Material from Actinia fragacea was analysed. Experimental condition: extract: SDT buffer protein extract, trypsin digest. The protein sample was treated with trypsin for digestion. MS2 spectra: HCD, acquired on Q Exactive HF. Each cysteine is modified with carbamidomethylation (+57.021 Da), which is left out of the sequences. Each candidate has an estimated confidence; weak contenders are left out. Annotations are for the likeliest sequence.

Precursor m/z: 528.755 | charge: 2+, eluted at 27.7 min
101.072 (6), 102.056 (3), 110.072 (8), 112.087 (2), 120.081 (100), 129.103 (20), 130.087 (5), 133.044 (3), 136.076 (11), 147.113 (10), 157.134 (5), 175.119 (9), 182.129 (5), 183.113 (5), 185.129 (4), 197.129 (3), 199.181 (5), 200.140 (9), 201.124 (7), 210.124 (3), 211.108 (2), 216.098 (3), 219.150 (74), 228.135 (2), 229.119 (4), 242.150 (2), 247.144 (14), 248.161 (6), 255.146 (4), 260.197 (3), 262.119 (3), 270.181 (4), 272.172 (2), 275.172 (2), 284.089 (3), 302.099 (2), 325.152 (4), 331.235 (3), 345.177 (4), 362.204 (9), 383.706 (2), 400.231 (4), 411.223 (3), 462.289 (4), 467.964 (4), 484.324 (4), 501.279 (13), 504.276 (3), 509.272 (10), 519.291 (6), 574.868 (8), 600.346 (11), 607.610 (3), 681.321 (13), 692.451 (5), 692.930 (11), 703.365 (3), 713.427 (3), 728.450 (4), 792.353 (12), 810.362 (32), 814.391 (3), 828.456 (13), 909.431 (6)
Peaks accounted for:
102.056 Imm-E
120.081 Imm-F
129.103 y1-H2O
130.087 y1-NH3
147.113 y1
201.124 int VE-CO
211.108 int VE-H2O
216.098 int NT
219.150 a2
229.119 int VE
247.144 b2
248.161 y2
262.119 int FN
284.089 int EGD-H2O
302.099 int EGD
345.177 y3-NH3
362.204 y3
509.272 y4
681.321 y6
792.353 y7-H2O
810.362 y7
909.431 y8
Possible identities:
* FVEGDFNTK [near certain]
Modified residues: none; Chemical formula: C48H69N11O16; Theoretical neutral mass: 1055.4924 Da; Matched intensity: 62%; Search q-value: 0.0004; Source protein: Propionyl-CoA carboxylase alpha chain, mitochondrial (LOC116286391, A0A6P8GWY6); Residues: 478-486; Measured neutral mass: 1055.495 Da; Order not fixed by the main ion series: G4-D5
Likely co-fragmented peptide: QVDIVTGAPR, charge 2, m/z 528.30; its peaks: y1 175.119, b2 228.135, y2 272.172, y4 400.231, y5 501.279, y6 600.346, y7 713.427, y8 828.456